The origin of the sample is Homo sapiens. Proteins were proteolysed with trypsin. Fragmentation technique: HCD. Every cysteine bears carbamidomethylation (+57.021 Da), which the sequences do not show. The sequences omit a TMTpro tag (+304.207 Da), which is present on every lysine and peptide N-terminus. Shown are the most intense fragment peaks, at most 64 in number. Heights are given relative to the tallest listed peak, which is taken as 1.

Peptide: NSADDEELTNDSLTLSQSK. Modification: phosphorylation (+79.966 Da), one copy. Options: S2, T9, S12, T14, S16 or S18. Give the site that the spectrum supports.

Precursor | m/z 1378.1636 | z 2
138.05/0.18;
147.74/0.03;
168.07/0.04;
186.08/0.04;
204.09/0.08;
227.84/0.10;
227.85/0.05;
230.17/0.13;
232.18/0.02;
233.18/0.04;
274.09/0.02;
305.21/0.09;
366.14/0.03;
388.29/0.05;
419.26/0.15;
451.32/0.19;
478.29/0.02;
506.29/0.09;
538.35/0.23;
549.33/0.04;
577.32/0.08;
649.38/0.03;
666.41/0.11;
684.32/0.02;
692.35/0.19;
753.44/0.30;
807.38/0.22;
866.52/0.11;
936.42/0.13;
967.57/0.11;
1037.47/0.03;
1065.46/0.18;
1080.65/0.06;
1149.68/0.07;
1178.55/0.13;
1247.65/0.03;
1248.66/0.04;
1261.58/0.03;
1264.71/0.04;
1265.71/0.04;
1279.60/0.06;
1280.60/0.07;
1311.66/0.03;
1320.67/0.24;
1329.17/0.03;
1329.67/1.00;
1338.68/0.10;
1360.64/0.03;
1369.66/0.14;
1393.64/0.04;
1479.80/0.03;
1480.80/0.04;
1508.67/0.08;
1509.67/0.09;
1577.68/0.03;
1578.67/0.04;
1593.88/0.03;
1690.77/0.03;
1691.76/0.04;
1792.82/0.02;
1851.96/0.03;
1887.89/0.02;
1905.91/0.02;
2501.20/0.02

The evidence from y6 at 967.57 and y7 at 1080.65 fits S12 and not T14. There is a fit between b9 at 1279.60, b10 at 1393.64 and b11 at 1508.67 and S12, and none between b9 at 1279.60, b10 at 1393.64 and b11 at 1508.67 and T9. When tested against y4 at 753.44, y5 at 866.52 and y6 at 967.57, the placement at S12 holds and the placement at S16 does not. The modification lies on S12, hence NSADDEELTNDS(ph)LTLSQSK.

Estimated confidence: 99%
Assignments: 305.21 (whole tag), 419.26 (b1), 451.32 (y1), 478.29 (a2), 506.29 (b2), 538.35 (y2), 549.33 (a3), 577.32 (b3), 649.38 (y3-17), 666.41 (y3), 692.35 (b4), 753.44 (y4), 807.38 (b5), 866.52 (y5), 936.42 (b6), 967.57 (y6), 1037.47 (a7), 1065.46 (b7), 1080.65 (y7), 1149.68 (y8-98), 1178.55 (b8), 1247.65 (y8), 1248.66 (y8 iso1), 1261.58 (b9-18), 1264.71 (y9-98), 1265.71 (y9-98 iso1), 1279.60 (b9), 1280.60 (b9 iso1), 1329.17 (parent-98^2+), 1369.66 (parent-17^2+), 1393.64 (b10), 1479.80 (y11-98), 1480.80 (y11-98 iso1), 1508.67 (b11), 1509.67 (b11 iso1), 1577.68 (b12-98), 1578.67 (b12-98 iso1), 1690.77 (b13-98), 1691.76 (b13-98 iso1)